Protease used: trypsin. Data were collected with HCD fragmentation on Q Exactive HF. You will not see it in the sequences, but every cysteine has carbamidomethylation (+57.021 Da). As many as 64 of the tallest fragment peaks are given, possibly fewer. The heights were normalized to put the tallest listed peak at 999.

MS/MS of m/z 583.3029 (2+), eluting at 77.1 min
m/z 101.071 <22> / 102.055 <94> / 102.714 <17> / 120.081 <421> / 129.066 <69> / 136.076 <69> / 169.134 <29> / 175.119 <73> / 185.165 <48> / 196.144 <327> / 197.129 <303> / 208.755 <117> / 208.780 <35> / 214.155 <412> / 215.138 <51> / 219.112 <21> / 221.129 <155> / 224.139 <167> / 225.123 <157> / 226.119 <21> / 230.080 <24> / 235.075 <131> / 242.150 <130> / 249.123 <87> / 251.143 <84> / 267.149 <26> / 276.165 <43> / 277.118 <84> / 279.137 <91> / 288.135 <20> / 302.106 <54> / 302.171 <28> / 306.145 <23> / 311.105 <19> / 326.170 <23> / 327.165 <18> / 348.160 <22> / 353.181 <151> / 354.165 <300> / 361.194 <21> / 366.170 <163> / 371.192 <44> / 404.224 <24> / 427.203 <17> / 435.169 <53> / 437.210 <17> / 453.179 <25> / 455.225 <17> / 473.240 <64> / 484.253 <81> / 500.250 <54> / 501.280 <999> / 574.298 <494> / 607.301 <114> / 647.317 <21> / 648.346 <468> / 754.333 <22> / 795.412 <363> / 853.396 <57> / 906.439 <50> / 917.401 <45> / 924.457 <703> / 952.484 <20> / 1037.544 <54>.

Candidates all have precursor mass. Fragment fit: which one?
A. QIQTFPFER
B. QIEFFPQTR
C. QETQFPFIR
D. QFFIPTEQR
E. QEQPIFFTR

B fits best.

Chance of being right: 0.99
Identified fragments:
* 501.280 = y4
* 924.457 = y7
* 574.298 = parent-H2O++
* 648.346 = y5
* 120.081 = imm F
* 214.155 = a2
* 795.412 = y6
* 354.165 = b3-NH3
* 224.139 = b2-H2O
* 225.123 = b2-NH3
* 353.181 = b3-H2O
* 242.150 = b2
* 102.055 = imm E
* 249.123 = int. EF-CO
* 251.143 = y4++
* 277.118 = int. EF
* 484.253 = y4-NH3
* 175.119 = y1
* 1037.544 = y8
* 500.250 = b4-H2O
* 906.439 = y7-H2O
* 371.192 = b3
* 276.165 = y2
* 404.224 = y3
* 101.071 = a1
* 647.317 = b5-H2O
* 226.119 = int. PQ
* 327.165 = int. PQT